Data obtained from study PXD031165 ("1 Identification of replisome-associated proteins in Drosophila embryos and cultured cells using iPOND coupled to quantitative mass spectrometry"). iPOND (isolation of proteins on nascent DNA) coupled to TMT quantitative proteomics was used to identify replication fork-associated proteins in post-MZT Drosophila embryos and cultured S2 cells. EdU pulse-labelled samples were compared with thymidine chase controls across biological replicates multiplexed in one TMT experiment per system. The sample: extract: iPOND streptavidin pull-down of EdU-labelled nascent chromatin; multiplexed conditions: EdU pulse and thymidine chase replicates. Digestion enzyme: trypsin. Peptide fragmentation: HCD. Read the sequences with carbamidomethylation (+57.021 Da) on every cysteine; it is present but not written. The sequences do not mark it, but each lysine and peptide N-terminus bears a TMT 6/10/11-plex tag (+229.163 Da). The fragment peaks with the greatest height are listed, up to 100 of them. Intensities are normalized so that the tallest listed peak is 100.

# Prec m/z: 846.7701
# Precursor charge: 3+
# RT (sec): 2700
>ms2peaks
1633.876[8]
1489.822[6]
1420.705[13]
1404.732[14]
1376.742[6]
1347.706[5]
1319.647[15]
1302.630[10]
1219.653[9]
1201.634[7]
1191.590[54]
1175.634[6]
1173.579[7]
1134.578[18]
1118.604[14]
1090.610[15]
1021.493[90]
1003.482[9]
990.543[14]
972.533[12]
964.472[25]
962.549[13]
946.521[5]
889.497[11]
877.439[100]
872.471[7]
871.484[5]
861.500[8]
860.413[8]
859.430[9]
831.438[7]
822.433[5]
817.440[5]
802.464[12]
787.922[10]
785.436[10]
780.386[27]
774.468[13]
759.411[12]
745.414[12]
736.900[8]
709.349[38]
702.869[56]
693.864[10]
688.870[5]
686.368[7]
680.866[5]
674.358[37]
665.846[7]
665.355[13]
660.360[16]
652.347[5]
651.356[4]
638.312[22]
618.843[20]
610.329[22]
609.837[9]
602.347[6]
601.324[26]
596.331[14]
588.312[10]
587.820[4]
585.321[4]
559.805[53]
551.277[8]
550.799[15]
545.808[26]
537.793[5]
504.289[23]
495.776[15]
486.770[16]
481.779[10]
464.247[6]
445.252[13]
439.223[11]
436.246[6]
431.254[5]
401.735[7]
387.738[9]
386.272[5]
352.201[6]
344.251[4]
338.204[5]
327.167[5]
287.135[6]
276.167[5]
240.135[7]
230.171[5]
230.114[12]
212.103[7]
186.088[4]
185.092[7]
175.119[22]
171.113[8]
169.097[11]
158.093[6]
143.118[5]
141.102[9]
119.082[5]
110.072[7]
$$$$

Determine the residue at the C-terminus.
Arginine, i.e. R.

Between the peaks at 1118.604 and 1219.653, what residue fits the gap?
A difference of 101.049 is observed; it matches threonine (T), residue mass 101.048.

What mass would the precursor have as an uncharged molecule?
2537.288 Da, the result of (m/z minus 1.00728) times 3.

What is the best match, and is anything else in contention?
RSETVSTQTQGLGSPAASSSTTR
P(correct): 99%

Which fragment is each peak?
mz,ion
141.102,PA-CO internal
143.118,GL-CO internal
158.093,y1-NH3
169.097,PA internal
171.113,GL internal
175.119,y1
185.092,SP internal
186.088,QG internal
212.103,TQ-H2O internal
230.114,TQ internal
230.171,cleaved tag
240.135,PAA internal
276.167,y2
287.135,TQG internal
327.167,SPAA internal
352.201,b4^2
386.272,b1
401.735,b5^2
436.246,b6-H2O^2
439.223,y9^2
445.252,b6^2
464.247,y4
486.770,b7-H2O^2
495.776,b7^2
550.799,b8-H2O^2
551.277,y5
559.805,b8^2
585.321,b3-NH3
601.324,b9-H2O^2
602.347,b3
610.329,b9^2
638.312,y6
665.355,b10-H2O^2
665.846,b10-NH3^2
674.358,b10^2
686.368,b4-NH3
693.864,b11-H2O^2
702.869,b11^2
709.349,y7
759.411,b12^2
774.468,a5
780.386,y8
785.436,b5-NH3
787.922,b13^2
802.464,b5
822.433,b14-H2O^2
831.438,b14^2
859.430,y9-H2O
860.413,y9-NH3
861.500,a6
871.484,b6-H2O
872.471,b6-NH3
877.439,y9
889.497,b6
962.549,a7
964.472,y10
972.533,b7-H2O
990.543,b7
1003.482,y11-H2O
1021.493,y11
1090.610,a8
1118.604,b8
1134.578,y12
1173.579,y13-H2O
1191.590,y13
1201.634,b9-H2O
1219.653,b9
1302.630,y14-NH3
1319.647,y14
1347.706,b10
1376.742,a11
1404.732,b11
1420.705,y15

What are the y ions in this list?
y1, y2, y4, y5, y6, y7, y8, y9, y10, y11, y12, y13, y14 and y15.